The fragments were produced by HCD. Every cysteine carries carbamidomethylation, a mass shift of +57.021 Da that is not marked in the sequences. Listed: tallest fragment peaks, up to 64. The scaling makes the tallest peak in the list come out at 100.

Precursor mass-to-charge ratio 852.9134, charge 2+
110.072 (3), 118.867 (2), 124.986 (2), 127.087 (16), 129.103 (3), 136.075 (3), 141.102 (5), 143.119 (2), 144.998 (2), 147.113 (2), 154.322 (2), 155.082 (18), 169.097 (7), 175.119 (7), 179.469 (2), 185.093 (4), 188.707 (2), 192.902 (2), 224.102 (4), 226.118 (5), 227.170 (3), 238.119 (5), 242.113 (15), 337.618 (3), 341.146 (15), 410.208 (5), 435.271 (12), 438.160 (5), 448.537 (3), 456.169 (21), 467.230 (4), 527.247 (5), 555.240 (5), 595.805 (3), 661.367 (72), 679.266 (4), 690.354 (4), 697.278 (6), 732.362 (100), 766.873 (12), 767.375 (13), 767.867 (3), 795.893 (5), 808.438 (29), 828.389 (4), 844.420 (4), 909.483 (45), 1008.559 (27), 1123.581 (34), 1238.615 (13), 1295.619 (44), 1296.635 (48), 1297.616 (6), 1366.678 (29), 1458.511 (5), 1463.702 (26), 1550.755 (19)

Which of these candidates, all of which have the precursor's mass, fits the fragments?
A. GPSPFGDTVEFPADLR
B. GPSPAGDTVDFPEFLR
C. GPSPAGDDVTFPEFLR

C, sequence GPSPAGDDVTFPEFLR.

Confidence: 0.99
Fragment ions: 175.12 = y1 +R, 435.27 = y3 +FL, 661.37 = y5 +PE, 808.44 = y6 +F, 909.48 = y7 +T, 1008.56 = y8 +V, 1123.58 = y9 +D, 1238.62 = y10 +D, 1295.62 = y11 +G, 1366.68 = y12 +A, 1463.70 = y13 +P, 732.36 = y13^2+, 1550.76 = y14 +S, 155.08 = b2 +GP, 242.11 = b3 +S, 410.21 = b5 +PA, 467.23 = b6 +G, 697.28 = b8 +DD, 766.87 = y14-18^2+, 767.38 = y14-17^2+, 224.10 = b3-18, 679.27 = b8-18, 127.09 = a2, 141.10 = PA-28 internal, 169.10 = PA internal, 185.09 = PS internal, 226.12 = PAG internal, 341.15 = PAGD internal, 456.17 = PAGDD internal, 555.24 = PAGDDV internal